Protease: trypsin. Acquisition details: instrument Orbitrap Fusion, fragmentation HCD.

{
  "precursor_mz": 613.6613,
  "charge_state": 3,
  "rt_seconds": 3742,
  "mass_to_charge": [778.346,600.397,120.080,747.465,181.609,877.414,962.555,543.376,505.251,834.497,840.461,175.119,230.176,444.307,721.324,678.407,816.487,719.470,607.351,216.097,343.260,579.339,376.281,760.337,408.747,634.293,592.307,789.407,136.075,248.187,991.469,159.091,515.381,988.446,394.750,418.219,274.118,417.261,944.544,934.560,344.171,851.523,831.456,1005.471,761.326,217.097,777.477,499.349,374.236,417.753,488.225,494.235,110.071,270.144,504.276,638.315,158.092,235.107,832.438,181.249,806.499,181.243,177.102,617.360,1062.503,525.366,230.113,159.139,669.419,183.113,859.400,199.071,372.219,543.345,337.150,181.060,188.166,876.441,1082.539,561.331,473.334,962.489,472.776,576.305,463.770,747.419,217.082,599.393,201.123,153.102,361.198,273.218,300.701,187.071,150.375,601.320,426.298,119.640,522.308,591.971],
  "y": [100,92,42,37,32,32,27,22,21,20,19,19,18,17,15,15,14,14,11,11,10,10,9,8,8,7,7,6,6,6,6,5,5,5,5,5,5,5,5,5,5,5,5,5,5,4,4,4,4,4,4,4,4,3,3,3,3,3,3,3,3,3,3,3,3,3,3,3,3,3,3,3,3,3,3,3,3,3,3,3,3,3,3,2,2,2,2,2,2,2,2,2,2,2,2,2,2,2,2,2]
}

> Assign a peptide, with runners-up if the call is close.
[+229.1629]-LTVGFSQVGSESGWR 0.99

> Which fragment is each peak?
  120.080 immonium F
  158.092 y1-NH3
  159.091 immonium W
  175.119 y1
  183.113 int(TV-H2O)
  199.071 int(SE-H2O)
  201.123 int(TV)
  216.097 int(SQ)
  217.082 int(SE)
  217.097 int(FS-H2O)
  235.107 int(FS)
  344.171 y2-NH3
  361.198 y2
  418.219 y3
  488.225 y4-NH3
  494.235 y9-H2O^2+
  505.251 y4
  515.381 a3
  543.376 b3
  600.397 b4
  634.293 y5
  721.324 y6
  747.465 b5
  760.337 y7-H2O
  761.326 y7-NH3
  778.346 y7
  806.499 a6
  816.487 b6-H2O
  834.497 b6
  859.400 y8-H2O
  877.414 y8
  934.560 a7
  944.544 b7-H2O
  962.555 b7
  988.446 y9-NH3
  1005.471 y9